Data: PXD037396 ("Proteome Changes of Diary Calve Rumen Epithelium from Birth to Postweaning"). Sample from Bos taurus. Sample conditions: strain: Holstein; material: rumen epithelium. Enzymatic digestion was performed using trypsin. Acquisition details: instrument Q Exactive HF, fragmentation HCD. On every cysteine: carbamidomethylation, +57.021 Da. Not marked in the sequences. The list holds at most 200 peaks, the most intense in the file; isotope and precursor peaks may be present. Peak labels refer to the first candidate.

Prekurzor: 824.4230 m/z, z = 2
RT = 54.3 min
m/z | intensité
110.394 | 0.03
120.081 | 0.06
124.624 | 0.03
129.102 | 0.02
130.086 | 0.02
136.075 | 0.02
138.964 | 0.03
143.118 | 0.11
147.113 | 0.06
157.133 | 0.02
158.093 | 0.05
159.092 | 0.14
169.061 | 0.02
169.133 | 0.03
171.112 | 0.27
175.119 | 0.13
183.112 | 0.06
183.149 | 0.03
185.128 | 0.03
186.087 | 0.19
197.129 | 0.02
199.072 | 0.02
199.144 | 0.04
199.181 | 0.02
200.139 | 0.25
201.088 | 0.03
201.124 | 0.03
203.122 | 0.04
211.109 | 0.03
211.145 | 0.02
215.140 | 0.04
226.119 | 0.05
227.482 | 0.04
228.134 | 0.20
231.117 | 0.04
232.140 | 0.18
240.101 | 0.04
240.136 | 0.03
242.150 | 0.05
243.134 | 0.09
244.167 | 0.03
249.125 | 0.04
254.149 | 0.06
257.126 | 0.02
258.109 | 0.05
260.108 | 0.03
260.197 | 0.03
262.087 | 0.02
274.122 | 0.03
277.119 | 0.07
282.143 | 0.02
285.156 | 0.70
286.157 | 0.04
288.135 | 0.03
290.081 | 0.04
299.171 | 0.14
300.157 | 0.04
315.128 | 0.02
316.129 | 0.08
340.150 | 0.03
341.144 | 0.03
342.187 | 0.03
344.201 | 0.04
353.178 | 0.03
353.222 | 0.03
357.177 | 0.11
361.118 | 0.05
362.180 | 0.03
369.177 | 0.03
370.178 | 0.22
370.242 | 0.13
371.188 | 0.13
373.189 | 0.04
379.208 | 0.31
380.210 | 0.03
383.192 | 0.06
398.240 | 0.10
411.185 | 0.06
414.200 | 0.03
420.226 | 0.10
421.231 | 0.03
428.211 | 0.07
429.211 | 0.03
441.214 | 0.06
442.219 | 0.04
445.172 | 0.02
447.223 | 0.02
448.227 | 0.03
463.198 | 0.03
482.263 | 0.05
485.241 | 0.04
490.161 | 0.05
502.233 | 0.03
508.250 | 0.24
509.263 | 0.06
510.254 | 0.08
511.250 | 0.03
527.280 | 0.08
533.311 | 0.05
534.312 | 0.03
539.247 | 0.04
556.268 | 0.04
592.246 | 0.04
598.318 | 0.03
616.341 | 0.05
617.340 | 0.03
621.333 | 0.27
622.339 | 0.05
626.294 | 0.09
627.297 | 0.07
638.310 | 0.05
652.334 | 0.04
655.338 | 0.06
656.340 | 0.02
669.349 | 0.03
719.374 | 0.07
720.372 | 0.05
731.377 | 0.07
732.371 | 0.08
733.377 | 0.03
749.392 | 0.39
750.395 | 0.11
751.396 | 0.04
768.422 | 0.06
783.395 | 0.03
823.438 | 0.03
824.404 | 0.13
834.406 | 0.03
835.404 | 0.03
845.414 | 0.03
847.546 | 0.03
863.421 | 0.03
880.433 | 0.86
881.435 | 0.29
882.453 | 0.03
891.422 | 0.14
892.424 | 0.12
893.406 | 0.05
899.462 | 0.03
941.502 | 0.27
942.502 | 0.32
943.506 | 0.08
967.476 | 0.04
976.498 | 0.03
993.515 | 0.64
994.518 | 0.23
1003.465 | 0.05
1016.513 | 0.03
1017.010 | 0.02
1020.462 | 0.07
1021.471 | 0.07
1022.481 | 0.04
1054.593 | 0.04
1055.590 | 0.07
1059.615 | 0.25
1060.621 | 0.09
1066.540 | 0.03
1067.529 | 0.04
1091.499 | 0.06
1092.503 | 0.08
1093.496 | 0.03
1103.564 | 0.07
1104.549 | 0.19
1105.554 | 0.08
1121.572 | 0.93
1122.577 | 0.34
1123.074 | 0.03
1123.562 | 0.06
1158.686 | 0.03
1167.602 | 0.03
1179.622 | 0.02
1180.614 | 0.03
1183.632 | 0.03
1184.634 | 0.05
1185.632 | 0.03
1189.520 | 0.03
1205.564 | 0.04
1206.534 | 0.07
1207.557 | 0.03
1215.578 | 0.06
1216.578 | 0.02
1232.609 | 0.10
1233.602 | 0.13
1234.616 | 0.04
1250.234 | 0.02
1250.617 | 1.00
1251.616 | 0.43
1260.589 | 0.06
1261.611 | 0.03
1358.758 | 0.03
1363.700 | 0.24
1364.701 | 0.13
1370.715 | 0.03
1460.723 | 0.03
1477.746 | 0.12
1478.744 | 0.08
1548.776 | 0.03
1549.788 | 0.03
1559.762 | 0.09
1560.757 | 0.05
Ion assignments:
- 1250.617: y(10)
- 1121.572: y(9)
- 880.433: y(7)
- 285.156: b(3)
- 993.515: y(8)
- 1251.616: y(10) M+1
- 749.392: y(6)
- 1122.577: y(9) M+1
- 379.208: y(3)
- 881.435: y(7) M+1
- 171.112: b(2)
- 621.333: y(5)
- 200.139: NL-CO internal
- 1363.700: y(11)
- 508.250: y(4)
- 994.518: y(8) M+1
- 228.134: NL internal
- 1104.549: y(9)-NH3
- 186.087: AN internal
- 232.140: y(2)
- 299.171: ANL internal
- 175.119: y(1)
- 1364.701: y(11) M+1
- 370.242: a(4)
- 1233.602: y(10)-NH3
- 1477.746: y(12)
- 750.395: y(6) M+1
- 357.177: NLE internal
- 143.118: a(2)
- 398.240: b(4)
- 1232.609: y(10)-H2O
- 243.134: LE internal
- 1478.744: y(12) M+1
- 732.371: y(6)-NH3
- 527.280: b(5)
- 1105.554: y(9)-NH3 M+1
- 510.254: b(5)-NH3
- 277.119: EF internal
- 428.211: ANLE internal
- 1103.564: y(9)-H2O
- 731.377: y(6)-H2O
- 120.081: Imm-F
- 655.338: b(6)
- 768.422: b(7)
- 258.109: EQ internal
- 622.339: y(5) M+1
- 638.310: b(6)-NH3
- 158.093: y(1)-NH3
- 242.150: QL internal
- 286.157: b(3) M+1
- 215.140: LE-CO internal
- 751.396: y(6) M+2
- 373.189: QLM internal
- 249.125: EF-CO internal
- 1460.723: y(12)-NH3
- 362.180: y(3)-NH3
- 380.210: y(3) M+1
- 502.233: EQLM internal
- 1548.776: y(13)
- 260.108: MQ internal
- 1549.788: y(13) M+1
- 429.211: ANLE internal M+1
- 976.498: y(8)-NH3
- 733.377: y(6)-NH3 M+1
- 899.462: b(8)
- 447.223: LEFG internal
- 656.340: b(6) M+1
Sequence: VANLEQLMQLEFGR (very likely)
Mods: none
Elemental formula: C72H118N20O22S
Calculated mass: 1646.8450 Da
Precursor mass error: -8.2 ppm
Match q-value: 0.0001
Source protein: Collagen alpha-3(VI) chain (COL6A3, E1BB91)
Position in protein: 1984-1997
Taxon: Bos taurus